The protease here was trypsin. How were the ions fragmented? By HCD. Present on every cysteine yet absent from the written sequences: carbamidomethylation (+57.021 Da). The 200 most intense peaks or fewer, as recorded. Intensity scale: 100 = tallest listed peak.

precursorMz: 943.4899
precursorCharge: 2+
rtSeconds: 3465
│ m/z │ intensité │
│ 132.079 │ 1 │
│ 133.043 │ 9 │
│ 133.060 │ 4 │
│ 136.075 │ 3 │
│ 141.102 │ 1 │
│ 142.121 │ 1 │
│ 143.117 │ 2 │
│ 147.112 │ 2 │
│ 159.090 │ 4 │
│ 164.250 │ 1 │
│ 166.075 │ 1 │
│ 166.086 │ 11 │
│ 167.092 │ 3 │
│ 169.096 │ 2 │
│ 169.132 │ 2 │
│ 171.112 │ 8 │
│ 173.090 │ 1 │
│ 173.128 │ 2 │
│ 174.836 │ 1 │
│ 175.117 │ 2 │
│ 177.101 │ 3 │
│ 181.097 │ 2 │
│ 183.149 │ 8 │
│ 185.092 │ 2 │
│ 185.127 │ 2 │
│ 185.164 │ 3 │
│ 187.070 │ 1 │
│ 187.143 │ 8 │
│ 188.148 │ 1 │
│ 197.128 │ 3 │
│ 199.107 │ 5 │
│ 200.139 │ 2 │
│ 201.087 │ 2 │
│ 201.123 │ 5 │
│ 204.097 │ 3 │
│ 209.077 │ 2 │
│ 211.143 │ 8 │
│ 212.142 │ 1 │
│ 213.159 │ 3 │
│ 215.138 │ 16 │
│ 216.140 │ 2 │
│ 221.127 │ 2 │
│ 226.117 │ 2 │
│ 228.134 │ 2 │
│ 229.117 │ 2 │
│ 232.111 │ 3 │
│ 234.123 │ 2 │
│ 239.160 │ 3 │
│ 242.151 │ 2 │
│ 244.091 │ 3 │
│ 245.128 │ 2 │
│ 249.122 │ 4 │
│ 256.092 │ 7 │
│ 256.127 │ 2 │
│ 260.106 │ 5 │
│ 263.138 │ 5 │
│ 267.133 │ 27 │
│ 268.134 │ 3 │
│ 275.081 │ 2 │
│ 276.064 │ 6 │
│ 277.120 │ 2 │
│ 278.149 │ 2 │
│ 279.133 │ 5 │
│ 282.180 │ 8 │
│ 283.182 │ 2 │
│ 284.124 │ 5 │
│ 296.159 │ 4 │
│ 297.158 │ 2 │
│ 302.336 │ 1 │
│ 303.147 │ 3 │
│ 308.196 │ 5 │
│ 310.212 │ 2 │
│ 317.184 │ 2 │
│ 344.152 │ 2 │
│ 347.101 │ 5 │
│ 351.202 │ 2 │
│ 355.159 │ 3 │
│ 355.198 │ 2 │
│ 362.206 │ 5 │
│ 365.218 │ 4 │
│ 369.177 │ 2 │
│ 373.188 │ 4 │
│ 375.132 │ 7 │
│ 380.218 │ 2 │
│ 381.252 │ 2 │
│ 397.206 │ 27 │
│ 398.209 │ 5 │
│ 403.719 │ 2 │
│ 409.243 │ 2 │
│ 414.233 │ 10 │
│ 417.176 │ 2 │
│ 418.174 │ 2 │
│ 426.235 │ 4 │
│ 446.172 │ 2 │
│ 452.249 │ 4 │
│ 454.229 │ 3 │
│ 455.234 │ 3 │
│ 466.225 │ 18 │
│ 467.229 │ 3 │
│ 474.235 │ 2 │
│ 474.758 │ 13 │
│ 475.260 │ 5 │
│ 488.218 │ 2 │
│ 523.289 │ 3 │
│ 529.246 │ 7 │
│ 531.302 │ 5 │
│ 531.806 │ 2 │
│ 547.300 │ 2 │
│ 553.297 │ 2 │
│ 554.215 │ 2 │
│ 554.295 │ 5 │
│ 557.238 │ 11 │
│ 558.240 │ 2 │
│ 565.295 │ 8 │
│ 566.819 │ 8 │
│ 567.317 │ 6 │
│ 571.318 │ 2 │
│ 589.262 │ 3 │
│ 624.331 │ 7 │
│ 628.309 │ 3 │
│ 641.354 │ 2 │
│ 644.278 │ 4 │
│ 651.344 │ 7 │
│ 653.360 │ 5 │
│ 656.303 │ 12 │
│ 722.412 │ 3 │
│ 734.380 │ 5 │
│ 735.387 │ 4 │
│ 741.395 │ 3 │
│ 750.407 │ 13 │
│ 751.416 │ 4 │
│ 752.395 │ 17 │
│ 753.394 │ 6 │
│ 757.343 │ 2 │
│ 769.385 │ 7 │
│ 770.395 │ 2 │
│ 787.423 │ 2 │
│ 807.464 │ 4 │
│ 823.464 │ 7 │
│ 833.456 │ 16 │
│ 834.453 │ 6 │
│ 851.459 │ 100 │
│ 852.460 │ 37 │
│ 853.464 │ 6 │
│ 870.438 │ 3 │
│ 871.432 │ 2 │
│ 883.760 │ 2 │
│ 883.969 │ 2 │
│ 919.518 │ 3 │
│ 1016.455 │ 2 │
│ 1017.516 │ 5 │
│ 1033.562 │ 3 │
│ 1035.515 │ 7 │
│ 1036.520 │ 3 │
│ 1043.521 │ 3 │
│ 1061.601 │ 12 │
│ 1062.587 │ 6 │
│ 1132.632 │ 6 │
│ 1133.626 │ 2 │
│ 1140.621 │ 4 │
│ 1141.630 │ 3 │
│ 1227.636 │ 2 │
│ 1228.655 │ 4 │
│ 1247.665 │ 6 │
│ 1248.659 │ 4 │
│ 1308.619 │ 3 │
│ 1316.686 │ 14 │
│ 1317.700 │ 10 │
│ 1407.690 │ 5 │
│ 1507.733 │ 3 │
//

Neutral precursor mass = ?
The neutral mass is 1884.965 Da, from (m/z − 1.00728) × 2.

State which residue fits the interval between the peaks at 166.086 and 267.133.
The spacing of 101.047 matches threonine (T), whose residue mass is 101.048.

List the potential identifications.
TPPLGSAQVPLADCVLTF 0.99

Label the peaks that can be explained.
166.086 = y1, 267.133 = y2, 380.218 = y3, 1035.515 = y9, 199.107 = b2, 296.159 = b3, 409.243 = b4, 553.297 = b6, 624.331 = b7, 752.395 = b8, 851.459 = b9, 1061.601 = b11, 1132.632 = b12, 1247.665 = b13, 1407.690 = b14, 249.122 = y2-H2O, 362.206 = y3-H2O, 181.097 = b2-H2O, 278.149 = b3-H2O, 734.380 = b8-H2O, 833.456 = b9-H2O, 171.112 = a2, 823.464 = a9, 282.180 = int PLA, 308.196 = int PPL, 310.212 = int VPL, 347.101 = int ADC, 355.198 = int PLGS, 365.218 = int PPLG, 373.188 = int CVL, 375.132 = int DCV, 397.206 = int PLAD, 426.235 = int PLGSA, 446.172 = int ADCV, 452.249 = int PPLGS, 474.235 = int CVLT, 488.218 = int DCVL, 523.289 = int PPLGSA, 554.295 = int PLGSAQ, 557.238 = int PLADC, 656.303 = int PLADCV, 133.043 = imm(C(cam)), 268.134 = y2 M+1, 283.182 = int PLA M+1, 398.209 = int PLAD M+1, 558.240 = int PLADC M+1, 735.387 = b8-H2O M+1, 753.394 = b8 M+1, 834.453 = b9-H2O M+1, 852.460 = b9 M+1, 853.464 = b9 M+2, 1036.520 = y9 M+1, 1133.626 = b12 M+1, 1248.659 = b13 M+1

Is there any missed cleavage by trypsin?
None present.

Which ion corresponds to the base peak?
m/z: 851.459 | Ion: b9 | Description: the first 9 residues (TPPLGSAQV), charge 1+

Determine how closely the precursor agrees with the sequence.
Taking 943.4900 as the calculated m/z, the error equals -0.2 ppm.